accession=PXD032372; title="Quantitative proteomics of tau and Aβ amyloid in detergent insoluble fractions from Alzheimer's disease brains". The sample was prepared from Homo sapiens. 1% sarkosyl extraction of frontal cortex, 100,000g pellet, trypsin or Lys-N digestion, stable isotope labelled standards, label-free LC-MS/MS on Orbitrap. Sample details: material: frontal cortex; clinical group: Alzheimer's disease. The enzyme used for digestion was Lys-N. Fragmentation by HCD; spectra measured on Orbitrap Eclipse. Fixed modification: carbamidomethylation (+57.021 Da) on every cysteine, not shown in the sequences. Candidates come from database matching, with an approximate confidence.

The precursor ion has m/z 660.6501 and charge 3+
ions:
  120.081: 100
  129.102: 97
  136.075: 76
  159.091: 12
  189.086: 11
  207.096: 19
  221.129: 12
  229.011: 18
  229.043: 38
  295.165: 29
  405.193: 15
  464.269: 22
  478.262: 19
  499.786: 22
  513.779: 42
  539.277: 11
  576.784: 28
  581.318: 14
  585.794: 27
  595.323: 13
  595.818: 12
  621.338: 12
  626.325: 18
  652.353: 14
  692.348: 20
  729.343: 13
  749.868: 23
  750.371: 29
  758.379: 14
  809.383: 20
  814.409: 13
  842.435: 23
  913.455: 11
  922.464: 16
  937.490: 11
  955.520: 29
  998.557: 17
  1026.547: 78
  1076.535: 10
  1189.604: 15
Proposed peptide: KEIEN[Deamidated]GHIFTVNDQFTS
How sure: 80%
Runners-up: something unlisted (confidence 20%)
Observed mass: 1978.928 Da
What each peak is:
- 120.081: F immonium
- 189.086: y2-H2O
- 207.096: y2
- 405.193: b7(2+)
- 576.784: b10-H2O(2+)
- 585.794: b10(2+)
- 626.325: b11-H2O(2+)
- 692.348: b12(2+)
- 749.868: b13(2+)
- 750.371: b13(2+)+i
- 809.383: b7
- 922.464: b8